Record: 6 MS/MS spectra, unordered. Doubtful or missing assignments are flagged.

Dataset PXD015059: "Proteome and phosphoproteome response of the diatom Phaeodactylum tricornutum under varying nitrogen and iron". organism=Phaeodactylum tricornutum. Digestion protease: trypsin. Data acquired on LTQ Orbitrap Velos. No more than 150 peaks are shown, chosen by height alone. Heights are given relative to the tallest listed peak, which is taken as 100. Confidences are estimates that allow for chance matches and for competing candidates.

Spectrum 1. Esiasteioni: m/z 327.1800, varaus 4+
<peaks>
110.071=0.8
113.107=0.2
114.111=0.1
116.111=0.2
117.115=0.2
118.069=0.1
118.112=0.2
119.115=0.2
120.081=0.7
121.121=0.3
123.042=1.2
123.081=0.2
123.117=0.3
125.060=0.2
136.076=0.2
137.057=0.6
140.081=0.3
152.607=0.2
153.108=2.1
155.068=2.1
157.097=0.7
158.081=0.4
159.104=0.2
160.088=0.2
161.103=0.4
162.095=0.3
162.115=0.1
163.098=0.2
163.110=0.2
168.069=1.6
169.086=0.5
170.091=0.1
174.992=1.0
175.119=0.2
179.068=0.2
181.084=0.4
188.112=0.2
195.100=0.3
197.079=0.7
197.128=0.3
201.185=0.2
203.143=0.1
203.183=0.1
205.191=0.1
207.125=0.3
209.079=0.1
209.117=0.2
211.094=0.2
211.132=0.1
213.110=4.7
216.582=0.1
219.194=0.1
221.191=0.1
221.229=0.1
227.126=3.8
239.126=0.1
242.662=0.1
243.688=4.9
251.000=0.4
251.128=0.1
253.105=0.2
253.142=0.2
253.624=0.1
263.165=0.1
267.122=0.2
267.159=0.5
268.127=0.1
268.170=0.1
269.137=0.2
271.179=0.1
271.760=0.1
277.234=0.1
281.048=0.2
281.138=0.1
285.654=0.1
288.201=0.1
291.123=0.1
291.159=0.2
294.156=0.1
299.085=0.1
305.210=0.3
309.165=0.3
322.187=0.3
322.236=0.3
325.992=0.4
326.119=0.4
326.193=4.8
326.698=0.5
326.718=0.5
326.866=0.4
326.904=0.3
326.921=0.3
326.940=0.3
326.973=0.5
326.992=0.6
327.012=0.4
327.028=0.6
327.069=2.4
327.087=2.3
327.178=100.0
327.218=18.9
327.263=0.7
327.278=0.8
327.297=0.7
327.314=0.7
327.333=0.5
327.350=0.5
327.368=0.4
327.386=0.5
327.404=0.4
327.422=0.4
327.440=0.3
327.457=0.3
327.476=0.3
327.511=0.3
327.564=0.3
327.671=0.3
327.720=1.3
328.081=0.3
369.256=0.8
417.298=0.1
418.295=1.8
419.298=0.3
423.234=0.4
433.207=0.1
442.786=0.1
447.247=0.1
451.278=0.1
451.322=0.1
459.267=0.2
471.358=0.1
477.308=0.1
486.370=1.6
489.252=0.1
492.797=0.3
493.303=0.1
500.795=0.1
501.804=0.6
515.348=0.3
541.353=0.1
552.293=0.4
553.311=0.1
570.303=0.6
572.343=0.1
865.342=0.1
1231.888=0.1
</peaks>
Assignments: -
ID: unidentified

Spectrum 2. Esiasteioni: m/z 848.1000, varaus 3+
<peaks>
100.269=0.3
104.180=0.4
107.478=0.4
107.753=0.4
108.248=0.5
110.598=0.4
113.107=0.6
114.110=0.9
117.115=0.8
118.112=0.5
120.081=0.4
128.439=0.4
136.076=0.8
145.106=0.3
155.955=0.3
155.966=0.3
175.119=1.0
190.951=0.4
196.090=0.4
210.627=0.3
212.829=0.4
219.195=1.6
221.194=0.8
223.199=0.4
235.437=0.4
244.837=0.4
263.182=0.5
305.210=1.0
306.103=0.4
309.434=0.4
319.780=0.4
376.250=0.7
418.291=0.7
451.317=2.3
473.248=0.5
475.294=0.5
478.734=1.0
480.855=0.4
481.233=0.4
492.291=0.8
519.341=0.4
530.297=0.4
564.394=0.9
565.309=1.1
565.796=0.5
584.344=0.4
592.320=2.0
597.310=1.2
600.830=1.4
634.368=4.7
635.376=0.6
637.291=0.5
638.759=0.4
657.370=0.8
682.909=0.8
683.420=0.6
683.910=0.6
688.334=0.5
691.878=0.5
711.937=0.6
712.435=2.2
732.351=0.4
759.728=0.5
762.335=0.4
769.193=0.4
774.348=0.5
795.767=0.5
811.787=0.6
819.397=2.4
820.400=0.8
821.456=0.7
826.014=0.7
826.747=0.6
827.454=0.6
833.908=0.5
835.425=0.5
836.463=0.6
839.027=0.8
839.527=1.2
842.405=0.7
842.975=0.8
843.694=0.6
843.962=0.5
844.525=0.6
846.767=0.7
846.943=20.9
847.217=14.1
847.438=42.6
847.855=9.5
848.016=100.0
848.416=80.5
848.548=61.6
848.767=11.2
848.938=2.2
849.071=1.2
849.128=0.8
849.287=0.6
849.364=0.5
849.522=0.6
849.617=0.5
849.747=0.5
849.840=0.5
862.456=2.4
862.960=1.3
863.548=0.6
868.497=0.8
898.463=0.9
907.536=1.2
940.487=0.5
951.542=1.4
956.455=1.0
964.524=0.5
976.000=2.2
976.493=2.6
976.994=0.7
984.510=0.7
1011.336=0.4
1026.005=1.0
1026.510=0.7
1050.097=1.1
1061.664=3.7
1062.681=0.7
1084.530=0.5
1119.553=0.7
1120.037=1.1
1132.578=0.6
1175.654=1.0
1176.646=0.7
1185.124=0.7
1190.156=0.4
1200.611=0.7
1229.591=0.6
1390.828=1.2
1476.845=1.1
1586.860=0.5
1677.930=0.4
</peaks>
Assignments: 175.119 y1 | 492.291 y4 | 819.397 y7 | 956.455 y8 | 478.734 y8^2 | 1229.591 y10 | 976.000 y18^2 | 376.250 b1 | 592.320 b3 | 1586.860 b13 | 862.456 b14^2 | 1026.005 b17^2 | 305.210 whole tag | 113.107 reporter ion | 114.110 reporter ion | 117.115 reporter ion | 118.112 reporter ion | 820.400 y7 M+1 | 862.960 b14^2 M+1 | 976.493 y18^2 M+1 | 976.994 y18^2 M+2 | 1026.510 b17^2 M+1
ID: (itraq8)-ATDPGQAIAALC(cam)LHPDDFAVR (good)
Bonds covered: 7 of 20

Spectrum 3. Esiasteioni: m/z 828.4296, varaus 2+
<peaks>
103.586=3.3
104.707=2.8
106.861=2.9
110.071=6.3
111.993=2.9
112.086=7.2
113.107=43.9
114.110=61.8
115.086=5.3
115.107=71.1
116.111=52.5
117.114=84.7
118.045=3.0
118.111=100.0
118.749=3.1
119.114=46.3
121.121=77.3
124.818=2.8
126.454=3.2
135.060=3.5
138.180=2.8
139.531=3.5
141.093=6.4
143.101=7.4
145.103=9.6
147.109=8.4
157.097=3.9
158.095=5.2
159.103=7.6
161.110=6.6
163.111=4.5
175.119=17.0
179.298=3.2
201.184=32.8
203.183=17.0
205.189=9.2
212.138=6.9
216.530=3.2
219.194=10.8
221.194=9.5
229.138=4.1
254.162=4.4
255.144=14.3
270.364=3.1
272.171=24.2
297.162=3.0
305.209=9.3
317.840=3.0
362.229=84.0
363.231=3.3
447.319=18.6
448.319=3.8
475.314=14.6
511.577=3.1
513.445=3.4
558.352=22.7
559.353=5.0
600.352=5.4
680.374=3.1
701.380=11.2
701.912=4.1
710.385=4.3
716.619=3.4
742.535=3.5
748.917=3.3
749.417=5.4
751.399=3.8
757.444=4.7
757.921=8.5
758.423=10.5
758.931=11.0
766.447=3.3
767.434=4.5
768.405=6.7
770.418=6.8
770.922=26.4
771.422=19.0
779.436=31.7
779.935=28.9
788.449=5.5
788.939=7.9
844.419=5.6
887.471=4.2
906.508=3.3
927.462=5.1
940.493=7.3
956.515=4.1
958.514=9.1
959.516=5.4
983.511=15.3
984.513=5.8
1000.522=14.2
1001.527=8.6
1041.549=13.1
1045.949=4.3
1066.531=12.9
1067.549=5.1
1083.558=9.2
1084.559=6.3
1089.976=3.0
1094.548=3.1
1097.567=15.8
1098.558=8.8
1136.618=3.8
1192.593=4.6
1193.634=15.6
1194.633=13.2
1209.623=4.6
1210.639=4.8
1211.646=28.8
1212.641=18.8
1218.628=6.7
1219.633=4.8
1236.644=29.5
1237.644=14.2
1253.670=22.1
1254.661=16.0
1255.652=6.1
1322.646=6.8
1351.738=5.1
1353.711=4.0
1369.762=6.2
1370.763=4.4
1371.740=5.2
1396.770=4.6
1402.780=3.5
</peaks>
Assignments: 175.119 y1 | 272.171 y2 | 600.352 y5 | 1000.522 y10 | 362.229 b1 | 475.314 b2 | 158.095 y1-NH3 | 255.144 y2-NH3 | 767.434 y7-H2O | 768.405 y7-NH3 | 983.511 y10-NH3 | 1083.558 y11-H3PO4 | 558.352 b3-H3PO4 | 887.471 b7-H3PO4 | 958.514 b8-H3PO4 | 447.319 a2 | 779.436 precursor-H3PO4^2 | 112.086 immonium R-NH3 | 305.209 whole tag | 113.107 reporter ion | 114.110 reporter ion | 115.107 reporter ion | 116.111 reporter ion | 117.114 reporter ion | 118.111 reporter ion | 119.114 reporter ion | 121.121 reporter ion | 363.231 b1 M+1 | 448.319 a2 M+1 | 559.353 b3-H3PO4 M+1 | 779.935 precursor-H3PO4^2 M+1 | 959.516 b8-H3PO4 M+1 | 984.513 y10-NH3 M+1 | 1001.527 y10 M+1 | 1084.559 y11-H3PO4 M+1
ID: (itraq8)-GIT(ph)GGTNAATRPR (fair)

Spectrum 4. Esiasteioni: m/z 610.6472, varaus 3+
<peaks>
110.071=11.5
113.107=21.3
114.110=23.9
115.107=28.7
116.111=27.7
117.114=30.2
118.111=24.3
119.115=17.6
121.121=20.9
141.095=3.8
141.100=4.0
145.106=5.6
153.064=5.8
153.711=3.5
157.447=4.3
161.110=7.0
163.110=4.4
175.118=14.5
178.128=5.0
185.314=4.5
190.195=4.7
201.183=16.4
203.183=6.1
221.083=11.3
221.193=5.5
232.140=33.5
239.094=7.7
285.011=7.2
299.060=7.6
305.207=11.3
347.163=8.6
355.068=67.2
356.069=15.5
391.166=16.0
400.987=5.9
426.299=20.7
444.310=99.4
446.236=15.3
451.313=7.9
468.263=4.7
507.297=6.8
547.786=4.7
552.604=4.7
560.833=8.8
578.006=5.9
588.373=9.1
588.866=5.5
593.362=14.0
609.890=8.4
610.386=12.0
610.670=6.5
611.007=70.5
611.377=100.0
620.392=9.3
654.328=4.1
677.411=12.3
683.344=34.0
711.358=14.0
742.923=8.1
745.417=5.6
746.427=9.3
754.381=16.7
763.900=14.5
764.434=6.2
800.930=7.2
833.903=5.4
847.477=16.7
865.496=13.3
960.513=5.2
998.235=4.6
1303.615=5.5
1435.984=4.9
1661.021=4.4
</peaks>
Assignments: 175.118 y1 | 446.236 y4 | 391.166 y7^2 | 620.392 b3 | 677.411 b4 | 764.434 b5 | 865.496 b6 | 683.344 y7-H3PO4 | 754.381 y8-H3PO4 | 746.427 b5-H2O | 847.477 b6-H2O | 113.107 reporter ion | 114.110 reporter ion | 115.107 reporter ion | 116.111 reporter ion | 117.114 reporter ion | 118.111 reporter ion | 119.115 reporter ion | 121.121 reporter ion
ID: (itraq8)-TTLGSTIAPAS(ph)PSSR (firm)
Bonds covered: 7 of 14

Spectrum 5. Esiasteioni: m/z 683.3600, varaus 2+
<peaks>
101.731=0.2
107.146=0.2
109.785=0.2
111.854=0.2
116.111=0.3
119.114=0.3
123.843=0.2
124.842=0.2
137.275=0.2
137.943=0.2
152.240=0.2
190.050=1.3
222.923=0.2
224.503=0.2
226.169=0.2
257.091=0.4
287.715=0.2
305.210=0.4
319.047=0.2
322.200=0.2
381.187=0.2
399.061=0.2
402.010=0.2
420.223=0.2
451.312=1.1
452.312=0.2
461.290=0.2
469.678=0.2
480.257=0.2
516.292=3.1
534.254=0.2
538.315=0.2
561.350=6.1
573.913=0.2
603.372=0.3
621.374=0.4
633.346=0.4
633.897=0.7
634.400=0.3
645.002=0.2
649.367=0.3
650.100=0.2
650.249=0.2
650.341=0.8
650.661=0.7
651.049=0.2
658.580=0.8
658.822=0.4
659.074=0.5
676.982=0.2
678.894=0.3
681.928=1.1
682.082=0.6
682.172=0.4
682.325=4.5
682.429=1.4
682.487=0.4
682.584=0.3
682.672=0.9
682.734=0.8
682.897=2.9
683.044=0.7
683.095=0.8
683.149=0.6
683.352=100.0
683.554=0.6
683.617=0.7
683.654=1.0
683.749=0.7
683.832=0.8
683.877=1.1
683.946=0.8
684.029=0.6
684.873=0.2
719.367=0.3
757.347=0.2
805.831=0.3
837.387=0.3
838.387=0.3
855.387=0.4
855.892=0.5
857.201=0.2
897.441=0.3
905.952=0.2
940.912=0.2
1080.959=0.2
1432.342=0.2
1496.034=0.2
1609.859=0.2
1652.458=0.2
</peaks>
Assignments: -
ID: unassigned

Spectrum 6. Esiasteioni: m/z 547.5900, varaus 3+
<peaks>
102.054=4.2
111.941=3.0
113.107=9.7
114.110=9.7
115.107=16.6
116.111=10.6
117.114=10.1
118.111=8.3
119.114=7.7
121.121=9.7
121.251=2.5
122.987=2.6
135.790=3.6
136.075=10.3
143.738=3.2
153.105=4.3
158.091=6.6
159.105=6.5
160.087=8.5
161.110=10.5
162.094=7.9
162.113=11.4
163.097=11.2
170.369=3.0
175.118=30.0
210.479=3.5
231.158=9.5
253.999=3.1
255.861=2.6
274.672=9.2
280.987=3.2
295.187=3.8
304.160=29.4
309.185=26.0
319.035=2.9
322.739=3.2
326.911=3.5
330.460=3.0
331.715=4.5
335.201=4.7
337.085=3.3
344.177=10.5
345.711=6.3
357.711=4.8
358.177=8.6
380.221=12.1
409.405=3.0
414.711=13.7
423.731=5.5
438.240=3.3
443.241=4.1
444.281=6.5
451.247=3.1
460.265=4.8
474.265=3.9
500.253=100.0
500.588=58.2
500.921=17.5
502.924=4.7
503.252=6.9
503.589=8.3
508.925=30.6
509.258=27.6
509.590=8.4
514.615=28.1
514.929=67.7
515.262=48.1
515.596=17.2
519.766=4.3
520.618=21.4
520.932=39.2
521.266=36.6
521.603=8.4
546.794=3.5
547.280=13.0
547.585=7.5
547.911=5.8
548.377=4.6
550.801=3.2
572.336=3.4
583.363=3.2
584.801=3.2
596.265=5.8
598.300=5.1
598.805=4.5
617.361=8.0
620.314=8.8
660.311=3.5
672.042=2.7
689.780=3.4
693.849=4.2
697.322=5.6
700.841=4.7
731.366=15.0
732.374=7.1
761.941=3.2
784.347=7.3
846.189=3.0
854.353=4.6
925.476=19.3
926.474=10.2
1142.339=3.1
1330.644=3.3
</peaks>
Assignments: 175.118 y1 | 304.160 y2 | 596.265 y4 | 697.322 y5 | 784.347 y6 | 231.158 b1^2 | 295.187 b2^2 | 345.711 b3^2 | 158.091 y1-NH3 | 572.336 b2-NH3 | 380.221 b4-H3PO4^2 | 423.731 b5-H3PO4^2 | 474.265 b6-H3PO4^2 | 620.314 b8-H3PO4^2 | 660.311 b8-H2O^2 | 514.929 precursor-H3PO4^3 | 547.585 precursor^3 | 102.054 immonium E | 136.075 immonium Y | 113.107 reporter ion | 114.110 reporter ion | 115.107 reporter ion | 116.111 reporter ion | 117.114 reporter ion | 118.111 reporter ion | 119.114 reporter ion | 121.121 reporter ion | 515.262 precursor-H3PO4^3 M+1 | 515.596 precursor-H3PO4^3 M+2
ID: (itraq8)-RQTS(ph)STYEER (good)
Bonds covered: 8 of 9